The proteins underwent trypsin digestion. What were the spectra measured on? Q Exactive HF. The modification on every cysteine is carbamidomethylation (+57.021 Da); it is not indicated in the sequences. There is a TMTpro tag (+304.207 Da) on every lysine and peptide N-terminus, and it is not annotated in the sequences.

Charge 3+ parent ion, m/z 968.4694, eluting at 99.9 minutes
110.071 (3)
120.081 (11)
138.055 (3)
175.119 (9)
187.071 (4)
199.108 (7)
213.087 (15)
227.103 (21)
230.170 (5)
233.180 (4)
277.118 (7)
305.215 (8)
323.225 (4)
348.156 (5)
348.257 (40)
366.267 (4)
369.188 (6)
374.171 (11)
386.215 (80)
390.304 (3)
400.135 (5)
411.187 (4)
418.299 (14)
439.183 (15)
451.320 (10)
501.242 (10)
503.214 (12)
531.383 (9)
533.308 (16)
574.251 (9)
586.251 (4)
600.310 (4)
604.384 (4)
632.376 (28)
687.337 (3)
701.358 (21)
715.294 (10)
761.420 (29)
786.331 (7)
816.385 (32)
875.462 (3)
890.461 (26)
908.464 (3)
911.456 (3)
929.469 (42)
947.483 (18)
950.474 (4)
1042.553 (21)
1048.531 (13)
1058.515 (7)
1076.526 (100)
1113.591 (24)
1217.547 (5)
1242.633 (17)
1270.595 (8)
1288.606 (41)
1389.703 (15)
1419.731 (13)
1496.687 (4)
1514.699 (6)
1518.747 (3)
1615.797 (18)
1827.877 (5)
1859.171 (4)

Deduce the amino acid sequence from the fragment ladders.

The precursor, m/z 968.4694 with charge state 3+, has neutral mass 2902.386 Da.

y ladder (C-terminus first), start = water + proton (19.018):
y1 175.119: +156.101 = R
y3 386.215: +211.096 = a gap that could be N + P
y4 501.242: +115.027 = D
y5 600.310: +99.068 = V
y6 701.358: +101.048 = T
y7 816.385: +115.027 = D
y8 929.469: +113.084 = L/I
y9 1042.553: +113.084 = L/I
y10 1113.591: +71.038 = A
y11 1242.633: +129.042 = E
y12 1389.703: +147.070 = F
y13 1518.747: +129.044 = E
y14 1615.797: +97.050 = P
y16 1827.877: +212.080 = a gap that could be D + P
Subtracting the last y ion from MH+: 1075.52 = residues left unassigned

b fragments, read from the N-terminus, starting with one proton (1.007):
b2 533.308: +532.301 = a gap that could be D + L/I, or E + V, or M + P, or N + N, after taking off the terminal +304.21
b3 632.376: +99.068 = V
b4 761.420: +129.044 = E
b5 890.461: +129.041 = E
b6 947.483: +57.022 = G
b7 1076.526: +129.043 = E
b9 1288.606: +212.080 = a gap that could be D + P
b11 1514.699: +226.093 = a gap that could be E + P

That gives [gap 532.301]VEEGE[gap 212.080]PEFEALLDTVD[gap 211.096]R; these steps do not settle the rest. L is written for L/I.

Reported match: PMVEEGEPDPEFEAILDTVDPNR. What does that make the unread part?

Gap 532.301 -> [+304.2071]-PM (532.300)
Gap 212.080 -> PD (212.080)
Gap 211.096 -> PN (211.096)
Whole peptide: calculated 2902.387 Da, measured 2902.386.

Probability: 0.99
Annotated peaks: 120.081: imm. F; 175.119: y1; 187.071: int. EG; 199.108: int. EP-CO; 213.087: int. PD; 227.103: int. EP; 277.118: int. EF; 305.215: tag ion; 348.156: int. FEA; 369.188: y3-NH3; 374.171: int. PEF; 386.215: y3; 439.183: int. EPDP; 501.242: y4; 503.214: int. PEFE; 533.308: b2; 574.251: int. PEFEA; 586.251: int. PDPEF; 600.310: y5; 604.384: a3; 632.376: b3; 687.337: int. PEFEAI; 701.358: y6; 715.294: int. PDPEFE; 761.420: b4; 816.385: y7; 890.461: b5; 911.456: y8-H2O; 929.469: y8; 947.483: b6; 1042.553: y9; 1048.531: a7; 1058.515: b7-H2O; 1076.526: b7; 1113.591: y10; 1242.633: y11; 1270.595: b9-H2O; 1288.606: b9; 1389.703: y12; 1496.687: b11-H2O; 1514.699: b11; 1518.747: y13; 1615.797: y14; 1827.877: y16